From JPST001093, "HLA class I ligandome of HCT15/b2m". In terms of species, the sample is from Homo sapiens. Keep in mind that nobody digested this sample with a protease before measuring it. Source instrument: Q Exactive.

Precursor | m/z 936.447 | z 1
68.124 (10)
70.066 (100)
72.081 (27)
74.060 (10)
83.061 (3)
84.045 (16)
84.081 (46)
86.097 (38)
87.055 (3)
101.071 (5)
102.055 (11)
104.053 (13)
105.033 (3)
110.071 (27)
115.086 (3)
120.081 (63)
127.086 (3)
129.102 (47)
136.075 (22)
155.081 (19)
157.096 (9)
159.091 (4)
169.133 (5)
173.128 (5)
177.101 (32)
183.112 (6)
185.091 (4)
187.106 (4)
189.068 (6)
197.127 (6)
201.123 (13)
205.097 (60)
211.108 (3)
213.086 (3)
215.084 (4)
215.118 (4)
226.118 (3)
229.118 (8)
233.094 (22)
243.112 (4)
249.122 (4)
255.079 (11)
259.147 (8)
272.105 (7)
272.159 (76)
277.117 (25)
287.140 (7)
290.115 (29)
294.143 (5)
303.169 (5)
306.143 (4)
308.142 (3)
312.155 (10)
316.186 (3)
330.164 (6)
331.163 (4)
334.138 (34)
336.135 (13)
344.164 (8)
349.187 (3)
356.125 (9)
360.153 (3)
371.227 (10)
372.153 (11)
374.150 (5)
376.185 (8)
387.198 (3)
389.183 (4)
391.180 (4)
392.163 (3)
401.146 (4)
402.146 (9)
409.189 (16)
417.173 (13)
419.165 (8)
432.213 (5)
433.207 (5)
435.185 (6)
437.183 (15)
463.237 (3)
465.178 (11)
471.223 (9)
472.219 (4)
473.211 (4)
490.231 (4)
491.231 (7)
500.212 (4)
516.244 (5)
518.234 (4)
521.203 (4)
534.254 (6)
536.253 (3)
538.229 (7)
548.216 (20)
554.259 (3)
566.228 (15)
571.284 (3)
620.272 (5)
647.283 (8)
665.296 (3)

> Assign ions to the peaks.
y3	272.159
y4	371.227
b2	233.094
b3	290.115
b4	437.183
b5	566.228
b6	665.296
y2-H2O	157.096
b5-H2O	548.216
b6-H2O	647.283
a1	74.060
a2	205.097
a4	409.189
a5	538.229
internal GFE	334.138
internal MGF	336.135
internal FEV	376.185
internal GFEV	433.207
internal MGFE	465.178
imm. P	70.066
imm. V	72.081
imm. E-H2O	84.045
imm. E	102.055
imm. M	104.053
imm. F	120.081

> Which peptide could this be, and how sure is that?
TMGFEVPGV
ID confidence: confident

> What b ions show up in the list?
b2, b3, b4, b5 and b6.